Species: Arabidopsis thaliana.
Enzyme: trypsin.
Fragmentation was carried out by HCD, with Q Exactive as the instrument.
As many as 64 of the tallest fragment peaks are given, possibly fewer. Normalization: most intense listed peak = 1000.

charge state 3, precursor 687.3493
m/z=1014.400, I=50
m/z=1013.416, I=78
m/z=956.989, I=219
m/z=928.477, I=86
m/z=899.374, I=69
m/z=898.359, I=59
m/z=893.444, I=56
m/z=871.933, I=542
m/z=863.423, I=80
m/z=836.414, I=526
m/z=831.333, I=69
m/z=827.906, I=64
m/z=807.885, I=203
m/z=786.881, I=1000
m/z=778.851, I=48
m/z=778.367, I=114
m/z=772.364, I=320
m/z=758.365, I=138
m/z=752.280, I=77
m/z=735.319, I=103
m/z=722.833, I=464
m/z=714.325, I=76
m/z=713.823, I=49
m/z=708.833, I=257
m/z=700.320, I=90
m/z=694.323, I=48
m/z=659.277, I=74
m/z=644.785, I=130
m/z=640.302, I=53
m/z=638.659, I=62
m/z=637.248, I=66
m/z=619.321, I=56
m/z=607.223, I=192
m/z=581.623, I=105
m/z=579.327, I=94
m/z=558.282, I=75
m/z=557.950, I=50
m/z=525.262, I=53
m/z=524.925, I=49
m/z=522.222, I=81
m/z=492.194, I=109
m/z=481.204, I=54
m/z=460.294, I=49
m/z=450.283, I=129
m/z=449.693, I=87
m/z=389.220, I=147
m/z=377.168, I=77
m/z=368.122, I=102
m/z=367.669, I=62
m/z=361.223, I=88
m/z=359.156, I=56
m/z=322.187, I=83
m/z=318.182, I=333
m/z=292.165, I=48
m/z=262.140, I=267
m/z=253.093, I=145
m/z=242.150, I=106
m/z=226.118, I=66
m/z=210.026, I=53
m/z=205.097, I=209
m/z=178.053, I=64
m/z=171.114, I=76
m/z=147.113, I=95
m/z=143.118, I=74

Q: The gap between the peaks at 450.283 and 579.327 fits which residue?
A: The interval measures 129.044 and matches glutamate (E), residue mass 129.043.

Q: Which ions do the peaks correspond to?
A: y1 (147.113) | y3 (450.283) | y4 (579.327) | y10(2+) (640.302) | y11(2+) (708.833) | y12(2+) (758.365) | y13(2+) (786.881) | y14(2+) (836.414) | y15(2+) (871.933) | y15(3+) (581.623) | y16(2+) (928.477) | y16(3+) (619.321) | y17(2+) (956.989) | b2 (205.097) | b3 (318.182) | b4 (389.220) | y11-17(2+) (700.320) | y13-17(2+) (778.367) | y14-17(2+) (827.906) | y15-17(2+) (863.423) | a4 (361.223) | GL-28 internal (143.118) | GL internal (171.114) | GLA internal (242.150)

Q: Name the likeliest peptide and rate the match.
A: FGLAVGVHNEEGRDEFRK (very strong, 99%)